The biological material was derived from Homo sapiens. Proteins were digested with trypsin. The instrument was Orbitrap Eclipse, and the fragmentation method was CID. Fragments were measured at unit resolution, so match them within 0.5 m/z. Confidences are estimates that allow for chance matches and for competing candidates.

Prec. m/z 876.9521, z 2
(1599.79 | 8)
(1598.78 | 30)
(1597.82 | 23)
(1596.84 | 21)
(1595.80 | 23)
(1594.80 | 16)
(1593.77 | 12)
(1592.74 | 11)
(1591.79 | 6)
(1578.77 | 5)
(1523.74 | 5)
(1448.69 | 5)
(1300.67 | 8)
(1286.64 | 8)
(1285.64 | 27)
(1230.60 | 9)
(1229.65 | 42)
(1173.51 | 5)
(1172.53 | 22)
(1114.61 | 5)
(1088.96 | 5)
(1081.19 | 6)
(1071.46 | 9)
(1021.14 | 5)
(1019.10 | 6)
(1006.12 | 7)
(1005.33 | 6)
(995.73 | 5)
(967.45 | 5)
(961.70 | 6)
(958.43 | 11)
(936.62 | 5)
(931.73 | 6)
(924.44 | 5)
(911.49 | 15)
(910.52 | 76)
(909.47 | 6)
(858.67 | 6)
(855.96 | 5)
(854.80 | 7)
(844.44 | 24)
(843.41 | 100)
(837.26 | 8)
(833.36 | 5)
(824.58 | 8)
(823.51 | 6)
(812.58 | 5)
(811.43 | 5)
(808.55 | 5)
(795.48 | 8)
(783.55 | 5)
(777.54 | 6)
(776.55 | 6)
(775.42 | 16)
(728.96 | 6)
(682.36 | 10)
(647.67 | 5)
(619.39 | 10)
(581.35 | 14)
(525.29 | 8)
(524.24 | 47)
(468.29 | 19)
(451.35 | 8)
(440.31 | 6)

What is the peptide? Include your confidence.
(+304.21)-YLTLDGFDAMFR
Confidence: firm

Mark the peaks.
| m/z | ion |
|---|---|
| 440.31 | a1+ |
| 468.29 | b1+ |
| 524.24 | y4+ |
| 525.29 | y4+ M+1 |
| 581.35 | b2+ |
| 682.36 | b3+ |
| 795.48 | b4+ |
| 843.41 | y7+ |
| 844.44 | y7+ M+1 |
| 910.52 | b5+ |
| 911.49 | b5+ M+1 |
| 958.43 | y8+ |
| 967.45 | b6+ |
| 1071.46 | y9+ |
| 1114.61 | b7+ |
| 1172.53 | y10+ |
| 1173.51 | y10+ M+1 |
| 1229.65 | b8+ |
| 1230.60 | b8+ M+1 |
| 1285.64 | y11+ |
| 1286.64 | y11+ M+1 |
| 1300.67 | b9+ |
| 1578.77 | b11+ |

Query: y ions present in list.
y4, y7, y8, y9, y10 and y11.

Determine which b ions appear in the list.
b1, b2, b3, b4, b5, b6, b7, b8, b9 and b11.